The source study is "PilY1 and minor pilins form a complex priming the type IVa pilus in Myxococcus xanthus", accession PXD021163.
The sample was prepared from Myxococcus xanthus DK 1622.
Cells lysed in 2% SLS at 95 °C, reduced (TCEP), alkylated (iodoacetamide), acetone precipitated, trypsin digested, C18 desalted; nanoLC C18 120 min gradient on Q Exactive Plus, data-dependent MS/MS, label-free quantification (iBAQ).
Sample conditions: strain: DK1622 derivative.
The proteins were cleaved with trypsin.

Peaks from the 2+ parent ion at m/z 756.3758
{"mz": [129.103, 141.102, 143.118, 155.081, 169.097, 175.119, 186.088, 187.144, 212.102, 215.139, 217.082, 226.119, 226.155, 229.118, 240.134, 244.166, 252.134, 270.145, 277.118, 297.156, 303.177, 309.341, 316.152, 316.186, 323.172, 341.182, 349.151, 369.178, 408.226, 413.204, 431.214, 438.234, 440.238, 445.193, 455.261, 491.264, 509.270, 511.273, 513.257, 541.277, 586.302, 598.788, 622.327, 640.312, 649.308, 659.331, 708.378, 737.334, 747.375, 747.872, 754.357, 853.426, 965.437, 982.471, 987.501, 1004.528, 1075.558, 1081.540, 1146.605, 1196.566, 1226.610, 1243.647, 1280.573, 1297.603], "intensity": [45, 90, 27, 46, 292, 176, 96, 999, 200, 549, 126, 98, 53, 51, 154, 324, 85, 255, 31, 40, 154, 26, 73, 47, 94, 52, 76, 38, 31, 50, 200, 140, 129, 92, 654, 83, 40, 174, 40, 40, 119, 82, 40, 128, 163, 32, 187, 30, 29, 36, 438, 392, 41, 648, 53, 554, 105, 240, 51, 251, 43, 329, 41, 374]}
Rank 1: TLTDVEVNEAHQR, almost certain, 99%
Elemental formula: C62H102N20O24; Mass error: -0.4 ppm; Cleavages seen: 11 of 12; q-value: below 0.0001; From protein: Phenylalanine--tRNA ligase beta subunit (pheT, Q1D6D9); Location: 788-800; Neutral mass: 1510.737 Da
Matched peaks:
mz,ion
187.144,a2
982.471,y8
215.139,b2
754.357,y6
853.426,y7
1297.603,y11
1196.566,y10
1081.540,y9
431.214,b4
175.119,y1
511.273,y4
649.308,y11(2+)
303.177,y2
440.238,y3
640.312,y5
217.082,TD internal
445.193,TDVE internal
598.788,y10(2+)
316.152,TDV internal
229.118,VE internal
413.204,b4-H2O
316.186,b3
1280.573,y11-NH3
965.437,y8-NH3
541.277,y9(2+)
747.872,parent-NH3(2+)
659.331,b6
737.334,y6-NH3
747.375,parent-H2O(2+)